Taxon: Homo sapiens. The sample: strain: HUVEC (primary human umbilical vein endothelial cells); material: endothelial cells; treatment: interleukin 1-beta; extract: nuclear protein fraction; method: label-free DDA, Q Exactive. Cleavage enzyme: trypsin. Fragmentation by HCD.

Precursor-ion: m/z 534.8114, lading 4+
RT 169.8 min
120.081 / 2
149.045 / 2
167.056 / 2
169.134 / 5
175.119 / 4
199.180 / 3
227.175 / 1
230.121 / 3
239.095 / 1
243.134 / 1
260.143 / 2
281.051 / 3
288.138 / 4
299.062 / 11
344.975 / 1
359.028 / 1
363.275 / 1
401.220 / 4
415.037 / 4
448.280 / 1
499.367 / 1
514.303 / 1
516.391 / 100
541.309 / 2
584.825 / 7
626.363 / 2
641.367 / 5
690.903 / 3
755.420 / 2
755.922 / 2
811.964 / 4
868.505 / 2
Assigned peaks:
175.119 y1
260.143 a2
288.138 b2
401.220 b3
448.280 y7(2+)
514.303 b4
541.309 y9(2+)
584.825 y10(2+)
626.363 y5
641.367 y11(2+)
690.903 y12(2+)
755.420 y13(2+)
755.922 y13(2+) 13C
811.964 y14(2+)
868.505 b15(2+)
Plausible peptides: {"[Carbamyl]-LMLLLEVISGERLPKPER": "near certain"}
Modifications: carbamylation on the N-terminus | Chemical formula: C95H166N26O27S | Precursor error: +1.3 ppm | Backbone bonds with an ion: 12 of 17 | Source protein: Alpha-actinin-4 (ACTN4, O43707) | Location: 84-101 | Taxon: Homo sapiens | Observed mass: 2135.216 Da